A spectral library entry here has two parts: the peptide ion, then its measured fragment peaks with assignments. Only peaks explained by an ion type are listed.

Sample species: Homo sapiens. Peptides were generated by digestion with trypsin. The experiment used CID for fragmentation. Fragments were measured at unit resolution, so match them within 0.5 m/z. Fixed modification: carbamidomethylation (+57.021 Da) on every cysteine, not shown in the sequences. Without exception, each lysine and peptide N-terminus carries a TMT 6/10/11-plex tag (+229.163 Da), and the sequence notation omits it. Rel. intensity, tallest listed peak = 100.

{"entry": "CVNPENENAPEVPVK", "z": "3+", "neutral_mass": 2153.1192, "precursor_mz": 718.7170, "mz_array": [376.2, 449.4, 484.8, 572.3, 573.4, 593.8, 603.2, 629.2, 671.4, 678.0, 791.7, 829.2, 897.5, 898.5, 1257.6, 1258.7], "intensity_array": [10, 64, 4, 100, 44, 10, 9, 68, 8, 4, 39, 3, 37, 20, 30, 28], "assignment": ["y1", "y6++", "y7++", "y3", "y3 M+1", "b8++", "b3", "b9++", "y4", "b10++", "b12++", "b5", "y6", "y6 M+1", "b9", "b9 M+1"]}
Confidence: 0.99

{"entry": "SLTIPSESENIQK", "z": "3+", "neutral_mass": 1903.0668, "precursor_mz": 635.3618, "mz_array": [376.3, 377.3, 430.3, 474.5, 504.3, 505.2, 617.3, 626.2, 644.4, 701.1, 731.6, 947.4, 957.5, 1044.7], "intensity_array": [26, 6, 4, 9, 48, 13, 15, 12, 41, 100, 6, 7, 5, 3], "assignment": ["y1", "y1 M+1", "b2", "y6++", "y2", "y2 M+1", "y3", "b4-H2O", "b4 or b10++", "b11++", "y4", "y6", "b7", "b8"]}
Confidence: 0.99